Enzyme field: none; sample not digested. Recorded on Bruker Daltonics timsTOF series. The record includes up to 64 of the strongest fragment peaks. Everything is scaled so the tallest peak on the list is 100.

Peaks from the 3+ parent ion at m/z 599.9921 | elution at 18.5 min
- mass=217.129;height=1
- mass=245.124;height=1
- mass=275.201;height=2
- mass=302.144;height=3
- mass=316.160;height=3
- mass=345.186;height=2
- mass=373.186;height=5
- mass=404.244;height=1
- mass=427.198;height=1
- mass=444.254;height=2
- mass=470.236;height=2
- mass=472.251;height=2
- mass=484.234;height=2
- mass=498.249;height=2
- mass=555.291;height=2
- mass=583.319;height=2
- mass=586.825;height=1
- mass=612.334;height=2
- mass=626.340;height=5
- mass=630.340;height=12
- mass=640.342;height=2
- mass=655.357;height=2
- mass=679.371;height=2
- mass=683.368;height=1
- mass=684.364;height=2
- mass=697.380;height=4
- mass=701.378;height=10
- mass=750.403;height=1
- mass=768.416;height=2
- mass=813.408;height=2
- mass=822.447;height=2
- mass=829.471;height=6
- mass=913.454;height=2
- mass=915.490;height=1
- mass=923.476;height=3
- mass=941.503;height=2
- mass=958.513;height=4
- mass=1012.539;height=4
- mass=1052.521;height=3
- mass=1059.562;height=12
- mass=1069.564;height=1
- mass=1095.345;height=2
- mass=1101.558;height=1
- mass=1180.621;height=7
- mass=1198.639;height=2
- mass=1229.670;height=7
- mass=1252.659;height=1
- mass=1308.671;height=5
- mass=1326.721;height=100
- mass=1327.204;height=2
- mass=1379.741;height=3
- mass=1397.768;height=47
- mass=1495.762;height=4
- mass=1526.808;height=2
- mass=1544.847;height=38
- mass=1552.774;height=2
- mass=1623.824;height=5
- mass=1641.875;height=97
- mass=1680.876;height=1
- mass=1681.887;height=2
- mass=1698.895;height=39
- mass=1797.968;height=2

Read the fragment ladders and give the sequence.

The precursor at m/z 599.9921 with charge 3+ has a neutral mass of 1796.954 Da.

y series | from C-terminus | start H2O + H+ (19.018):
y2 275.201: +256.183 = possibly K + K
y3 404.244: +129.043 = E
y5 630.340: +226.096 = tentatively E + P, order unknown
y6 701.378: +71.038 = A
y7 829.471: +128.093 = K
y8 958.513: +129.042 = E
y9 1059.562: +101.049 = T
y11 1229.670: +170.108 = tentatively A + V, or G + L/I, order unknown
y12 1326.721: +97.051 = P
y13 1397.768: +71.047 = A
y15 1641.875: +244.107 = tentatively F + P, or L/I + M, or M(+15.99) + P, order unknown
y16 1698.895: +57.020 = G
End of the y ladder to MH+: 99.07 = V

Reading, N- to C-terminus: VG<gap 244.107>AP<gap 170.108>TEKA<gap 226.096>E<gap 256.183> (unresolved stretches are given as masses).

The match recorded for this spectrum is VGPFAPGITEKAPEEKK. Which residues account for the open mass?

244.107 = PF (calculated 244.121)
170.108 = GI (calculated 170.106)
226.096 = PE (calculated 226.095)
256.183 = KK (calculated 256.190)
Peptide mass: 1796.967 Da (calculated).

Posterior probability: 0.99
Matched peaks: 275.201 y2, 404.244 y3, 630.340 y5, 701.378 y6, 829.471 y7, 958.513 y8, 1059.562 y9, 586.825 y10++, 1229.670 y11, 1326.721 y12, 1397.768 y13, 1641.875 y15, 1698.895 y16, 472.251 b5, 612.334 y5-H2O, 683.368 y6-H2O, 941.503 y8-NH3, 655.357 y12-NH3++, 1379.741 y13-H2O, 1526.808 y14-H2O, 1680.876 y16-H2O, 1681.887 y16-NH3, 822.447 b9-H2O, 444.254 a5, 1797.968 precursor, 217.129 internal PF-CO, 245.124 internal PF, 302.144 internal GPF, 316.160 internal PFA, 373.186 internal GPFA, 470.236 internal PFAPG, 484.234 internal PEEK, 498.249 internal PGITE, 583.319 internal PFAPGI, 626.340 internal PGITEK